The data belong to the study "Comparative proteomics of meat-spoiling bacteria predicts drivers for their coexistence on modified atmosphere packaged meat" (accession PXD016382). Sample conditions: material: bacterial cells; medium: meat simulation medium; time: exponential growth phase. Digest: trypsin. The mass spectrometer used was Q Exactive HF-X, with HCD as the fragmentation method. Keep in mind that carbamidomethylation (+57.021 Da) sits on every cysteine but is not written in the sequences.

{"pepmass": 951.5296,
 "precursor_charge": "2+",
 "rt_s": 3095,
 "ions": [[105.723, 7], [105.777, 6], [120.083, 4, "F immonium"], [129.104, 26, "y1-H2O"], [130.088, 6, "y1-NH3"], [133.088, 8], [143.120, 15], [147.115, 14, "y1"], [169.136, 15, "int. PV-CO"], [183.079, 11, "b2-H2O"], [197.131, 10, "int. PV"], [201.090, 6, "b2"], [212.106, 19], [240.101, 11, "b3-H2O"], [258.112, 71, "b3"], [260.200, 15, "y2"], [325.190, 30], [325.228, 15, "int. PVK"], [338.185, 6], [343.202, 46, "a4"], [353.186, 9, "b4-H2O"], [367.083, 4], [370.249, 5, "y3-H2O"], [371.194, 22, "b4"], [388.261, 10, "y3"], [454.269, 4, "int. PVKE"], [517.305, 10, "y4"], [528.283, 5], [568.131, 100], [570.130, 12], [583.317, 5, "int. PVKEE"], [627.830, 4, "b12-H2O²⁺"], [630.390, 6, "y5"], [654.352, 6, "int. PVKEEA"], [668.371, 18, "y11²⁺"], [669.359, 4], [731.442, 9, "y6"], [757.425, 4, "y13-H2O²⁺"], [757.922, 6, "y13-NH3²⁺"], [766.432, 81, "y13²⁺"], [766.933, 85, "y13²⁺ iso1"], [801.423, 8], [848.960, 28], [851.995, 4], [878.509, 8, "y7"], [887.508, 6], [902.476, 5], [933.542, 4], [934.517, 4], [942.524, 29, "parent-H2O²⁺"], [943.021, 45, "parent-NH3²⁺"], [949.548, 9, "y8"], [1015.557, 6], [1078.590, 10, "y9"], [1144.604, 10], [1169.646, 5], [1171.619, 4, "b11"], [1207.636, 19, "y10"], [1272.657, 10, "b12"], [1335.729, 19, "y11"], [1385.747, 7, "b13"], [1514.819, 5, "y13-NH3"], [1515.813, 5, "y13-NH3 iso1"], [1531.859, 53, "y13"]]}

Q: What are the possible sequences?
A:
1. EAGIPVKEEAFTLEQLK | high, 99%

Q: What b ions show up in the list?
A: b2, b3, b4, b11, b12 and b13.